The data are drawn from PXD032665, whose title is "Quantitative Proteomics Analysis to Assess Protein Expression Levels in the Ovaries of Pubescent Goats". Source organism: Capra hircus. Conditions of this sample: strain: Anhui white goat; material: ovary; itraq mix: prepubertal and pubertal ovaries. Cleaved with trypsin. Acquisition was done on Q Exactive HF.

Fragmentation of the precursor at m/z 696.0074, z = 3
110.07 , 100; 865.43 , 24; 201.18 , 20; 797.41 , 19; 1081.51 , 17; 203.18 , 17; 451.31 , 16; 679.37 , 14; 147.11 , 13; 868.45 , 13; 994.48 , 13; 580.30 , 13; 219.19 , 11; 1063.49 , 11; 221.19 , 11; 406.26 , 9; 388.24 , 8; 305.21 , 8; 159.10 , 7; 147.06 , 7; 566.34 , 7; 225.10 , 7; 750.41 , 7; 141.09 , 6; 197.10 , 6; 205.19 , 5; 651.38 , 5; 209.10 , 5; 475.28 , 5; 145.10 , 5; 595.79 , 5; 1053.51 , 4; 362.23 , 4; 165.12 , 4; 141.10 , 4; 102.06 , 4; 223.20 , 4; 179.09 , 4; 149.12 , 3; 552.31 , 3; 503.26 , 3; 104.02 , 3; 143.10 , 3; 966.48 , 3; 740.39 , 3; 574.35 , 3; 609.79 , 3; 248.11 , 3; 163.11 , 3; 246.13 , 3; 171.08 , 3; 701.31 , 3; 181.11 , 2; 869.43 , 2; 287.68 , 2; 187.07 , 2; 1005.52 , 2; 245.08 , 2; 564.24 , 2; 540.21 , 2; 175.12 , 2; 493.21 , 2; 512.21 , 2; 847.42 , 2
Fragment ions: 102.06 = immonium E, 110.07 = immonium H, 181.11 = HA-CO internal, 187.07 = AD internal, 197.10 = SH-CO internal, 209.10 = HA internal, 225.10 = SH internal, 245.08 = DE internal, 305.21 = tag ion, 406.26 = b1, 451.31 = y1, 503.26 = y6(2+), 552.31 = a2, 580.30 = b2, 609.79 = b8(2+), 651.38 = a3, 679.37 = b3, 740.39 = y3, 750.41 = b4, 797.41 = y4, 847.42 = b5-H2O, 865.43 = b5, 868.45 = y5, 966.48 = a6, 994.48 = b6, 1005.52 = y6, 1063.49 = b7-H2O, 1081.51 = b7
First choice: [iTRAQ8plex]-TC[Propionamide]VADESHAGC[Carbamidomethyl]EK[iTRAQ8plex] (90%)
Modified residues: an iTRAQ 8-plex tag on the N-terminus, propionamide on C2, carbamidomethylation on C11 and an iTRAQ 8-plex tag on K13
Molecular formula: C71[13C]14H140N24[15N]2O30S2
Precursor error: -3.7 ppm
Share of listed intensity explained: 62%
Backbone bonds with an ion: 11 of 12
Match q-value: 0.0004
From protein: Albumin (ALB, P02769)
Position in protein: 76-88
Observed mass: 2085.000 Da
Order not fixed by the main ion series: C11-E12